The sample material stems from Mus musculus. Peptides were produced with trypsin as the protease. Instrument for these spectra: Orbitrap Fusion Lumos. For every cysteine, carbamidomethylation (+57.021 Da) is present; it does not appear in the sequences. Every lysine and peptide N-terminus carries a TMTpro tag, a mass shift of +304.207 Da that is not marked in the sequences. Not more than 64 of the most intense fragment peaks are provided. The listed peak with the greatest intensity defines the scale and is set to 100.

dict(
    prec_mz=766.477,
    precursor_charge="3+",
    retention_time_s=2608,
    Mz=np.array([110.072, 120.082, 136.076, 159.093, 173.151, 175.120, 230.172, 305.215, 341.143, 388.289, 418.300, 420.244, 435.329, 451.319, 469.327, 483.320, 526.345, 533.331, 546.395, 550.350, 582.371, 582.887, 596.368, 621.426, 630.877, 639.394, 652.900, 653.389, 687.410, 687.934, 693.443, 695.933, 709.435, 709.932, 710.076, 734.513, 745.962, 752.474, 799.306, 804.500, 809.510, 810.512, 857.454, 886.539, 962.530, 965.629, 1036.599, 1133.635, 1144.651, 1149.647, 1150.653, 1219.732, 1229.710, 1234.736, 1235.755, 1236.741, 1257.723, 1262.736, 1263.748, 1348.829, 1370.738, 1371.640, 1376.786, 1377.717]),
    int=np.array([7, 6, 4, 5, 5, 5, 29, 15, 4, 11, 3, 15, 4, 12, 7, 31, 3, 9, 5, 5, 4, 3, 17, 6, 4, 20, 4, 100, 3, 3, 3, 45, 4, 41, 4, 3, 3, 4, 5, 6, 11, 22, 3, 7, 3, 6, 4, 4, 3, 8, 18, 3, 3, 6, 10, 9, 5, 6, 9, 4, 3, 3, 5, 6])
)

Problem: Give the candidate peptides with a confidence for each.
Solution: DLKPENLLLDSK
Match confidence: high
Alternatives: -

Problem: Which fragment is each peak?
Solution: 451.319 -> y1 | 653.389 -> y3 | 420.244 -> b1 | 533.331 -> b2 | 965.629 -> b3 | 483.320 -> b3(2+) | 596.368 -> b5(2+) | 709.932 -> b7(2+) | 305.215 -> whole tag

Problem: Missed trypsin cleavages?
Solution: Zero.

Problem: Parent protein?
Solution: non-specific serine/threonine protein kinase (Ink76, Q60689), residues 4 to 15.

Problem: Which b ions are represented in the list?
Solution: b1, b2, b3, b5 and b7.

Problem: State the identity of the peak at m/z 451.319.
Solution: It is y1 at m/z 451.319: the last residue (K), charge 1+.